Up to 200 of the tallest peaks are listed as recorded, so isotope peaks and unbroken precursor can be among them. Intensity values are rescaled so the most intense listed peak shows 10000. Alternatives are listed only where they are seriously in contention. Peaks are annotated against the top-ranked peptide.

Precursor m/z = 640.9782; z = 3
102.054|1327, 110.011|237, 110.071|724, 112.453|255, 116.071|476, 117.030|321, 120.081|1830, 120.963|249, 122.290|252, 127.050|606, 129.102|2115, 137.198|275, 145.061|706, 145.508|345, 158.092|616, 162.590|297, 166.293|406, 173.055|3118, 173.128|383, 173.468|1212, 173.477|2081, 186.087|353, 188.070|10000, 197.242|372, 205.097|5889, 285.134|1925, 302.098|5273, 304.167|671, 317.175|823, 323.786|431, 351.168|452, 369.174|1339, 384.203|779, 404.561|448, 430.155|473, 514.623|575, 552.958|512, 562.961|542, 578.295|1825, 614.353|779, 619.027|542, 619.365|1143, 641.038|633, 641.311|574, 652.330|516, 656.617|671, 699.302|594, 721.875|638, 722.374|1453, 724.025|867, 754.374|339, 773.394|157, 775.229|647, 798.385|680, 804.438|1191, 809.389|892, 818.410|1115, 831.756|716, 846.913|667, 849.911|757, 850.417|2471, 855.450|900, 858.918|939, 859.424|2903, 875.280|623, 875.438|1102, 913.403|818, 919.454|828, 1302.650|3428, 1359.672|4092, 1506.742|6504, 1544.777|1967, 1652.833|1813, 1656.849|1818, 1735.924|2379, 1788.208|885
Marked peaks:
ion	m/z
y1 +W	205.097
y2 +V	304.167
y11	1359.672
y12 +F	1506.742
b2 +GD	173.055
b3 +E	302.098
b6 +IFH	699.302
b7 +V	798.385
b8 +D	913.403
b14(2+)	809.389
b15(2+) +V	858.918
b15-64	1652.833
b15-18(2+)	849.911
a2	145.061
int. FHV	384.203
Imm-E	102.054
Imm-H	110.071
Imm-F	120.081
Rank 1: GDEIFHVDM(ox)AKKETVW
Assignment confidence: almost certain
Modifications: oxidation on M9
Formula: C86H129N21O27S
Monoisotopic mass: 1919.9087 Da
Mass error: +2.1 ppm
Matched intensity: 38%
Cleavages seen: 9 of 15
Species: Homo sapiens
Order not shown by the fragments: G1-D2, M9-T14

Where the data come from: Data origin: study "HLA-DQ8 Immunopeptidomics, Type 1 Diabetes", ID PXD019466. The biological material was derived from Homo sapiens. Conditions of this sample: material: B lymphoblastoid cells (EBV-transformed), HLA-DQ8 immunopurified peptides; extract: anti-HLA-DQ immunoaffinity, acid elution. Digestion: none; peptides measured without protease treatment. Spectra from Orbitrap Fusion.